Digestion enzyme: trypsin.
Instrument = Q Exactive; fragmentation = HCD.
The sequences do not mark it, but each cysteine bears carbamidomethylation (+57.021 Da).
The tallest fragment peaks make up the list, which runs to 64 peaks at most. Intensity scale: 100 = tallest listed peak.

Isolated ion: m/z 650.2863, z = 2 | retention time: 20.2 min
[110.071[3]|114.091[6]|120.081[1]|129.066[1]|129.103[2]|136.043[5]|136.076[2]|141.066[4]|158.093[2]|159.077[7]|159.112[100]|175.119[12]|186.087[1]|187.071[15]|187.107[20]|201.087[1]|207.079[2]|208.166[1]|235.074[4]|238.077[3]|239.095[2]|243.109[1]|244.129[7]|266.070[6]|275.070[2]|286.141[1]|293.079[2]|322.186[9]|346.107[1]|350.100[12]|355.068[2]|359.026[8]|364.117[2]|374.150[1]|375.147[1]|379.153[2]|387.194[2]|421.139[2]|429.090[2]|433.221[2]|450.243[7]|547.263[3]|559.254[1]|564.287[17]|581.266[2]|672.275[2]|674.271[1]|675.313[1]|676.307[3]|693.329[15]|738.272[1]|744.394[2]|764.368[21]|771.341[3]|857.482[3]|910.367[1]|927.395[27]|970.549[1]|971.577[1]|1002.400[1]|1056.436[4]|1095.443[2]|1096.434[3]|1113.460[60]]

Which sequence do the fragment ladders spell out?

The neutral mass is 1298.558 Da for the 2+ precursor at m/z 650.2863.

y series (read from the C-terminus; start 19.018, water plus a proton):
y1 175.119: +156.101 = R
y2 322.186: +147.067 = F
y3 450.243: +128.057 = Q
y4 564.287: +114.044 = N
y5 693.329: +129.042 = E
y6 764.368: +71.039 = A
y7 927.395: +163.027 = M(+31.99)
y8 1056.436: +129.041 = E
y9 1113.460: +57.024 = G
The gap from the last y ion to the whole peptide (MH+) is 186.11, which corresponds to a gap that could be S + V

b series | from N-terminus | start H+ (1.007):
b2 187.107: +186.100 = a gap that could be S + V
b3 244.129: +57.022 = G

These steps get as far as [gap 186.100]GEM[Dioxidation]AENQFR, leaving the gaps open.

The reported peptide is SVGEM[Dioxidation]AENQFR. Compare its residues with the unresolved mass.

186.100: SV, 186.100 by calculation
Calculated mass 1298.556 Da; observed 1298.558 Da.

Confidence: 90%
Peaks accounted for: 159.11: a2 | 1113.46: y9 | 927.40: y7 | 764.37: y6 | 187.11: b2 | 564.29: y4 | 693.33: y5 | 187.07: int(GE) | 350.10: int(GEM[Dioxidation]) | 175.12: y1 | 322.19: y2 | 159.08: int(GE-CO) | 244.13: b3 | 450.24: y3 | 1056.44: y8 | 235.07: int(M[Dioxidation]A) | 1096.43: y9-NH3 | 676.31: y5-NH3 | 547.26: y4-NH3 | 1095.44: y9-H2O | 293.08: int(EM[Dioxidation]) | 275.07: int(EM[Dioxidation]-H2O) | 421.14: int(GEM[Dioxidation]A) | 158.09: y1-NH3 | 207.08: int(M[Dioxidation]A-CO) | 364.12: int(EM[Dioxidation]A) | 433.22: y3-NH3 | 910.37: y7-NH3 | 243.11: int(NQ) | 346.11: int(EM[Dioxidation]A-H2O) | 286.14: int(VGE) | 120.08: immonium F | 201.09: int(AE) | 675.31: y5-H2O